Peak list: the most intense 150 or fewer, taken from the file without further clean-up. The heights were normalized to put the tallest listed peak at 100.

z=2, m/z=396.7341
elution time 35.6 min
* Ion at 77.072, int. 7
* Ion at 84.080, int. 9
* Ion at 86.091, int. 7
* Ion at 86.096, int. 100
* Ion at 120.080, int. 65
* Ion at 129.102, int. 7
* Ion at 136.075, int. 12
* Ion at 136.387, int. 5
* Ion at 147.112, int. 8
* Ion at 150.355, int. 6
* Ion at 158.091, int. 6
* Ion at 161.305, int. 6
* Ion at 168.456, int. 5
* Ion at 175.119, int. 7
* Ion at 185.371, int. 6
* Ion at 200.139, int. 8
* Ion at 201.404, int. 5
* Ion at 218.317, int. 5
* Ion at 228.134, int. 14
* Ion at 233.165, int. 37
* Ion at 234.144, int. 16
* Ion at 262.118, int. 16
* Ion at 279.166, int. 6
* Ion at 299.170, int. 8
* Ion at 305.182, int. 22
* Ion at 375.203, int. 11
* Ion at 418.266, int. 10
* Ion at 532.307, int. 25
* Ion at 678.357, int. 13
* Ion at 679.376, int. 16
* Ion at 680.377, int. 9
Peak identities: 84.080 is immonium K-NH3, 86.096 is immonium L/I, 120.080 is immonium F, 129.102 is y1-H2O, 147.112 is y1, 200.139 is internal NL-CO, 228.134 is internal NL, 233.165 is a2, 234.144 is y2, 262.118 is internal FN, 299.170 is internal NLA, 305.182 is y3, 375.203 is b3, 418.266 is y4, 532.307 is y5, 679.376 is y6, 680.377 is y6+i
Leading candidate: LFNLASK
Chance of being right: 50%
Also possible: IFNLASK, probability 50%
The sequence fits with Ile and with Leu.
Observed mass: 791.454 Da

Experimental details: The sample was obtained from Arabidopsis thaliana. The protease here was trypsin. Instrument = Orbitrap Eclipse; fragmentation = HCD.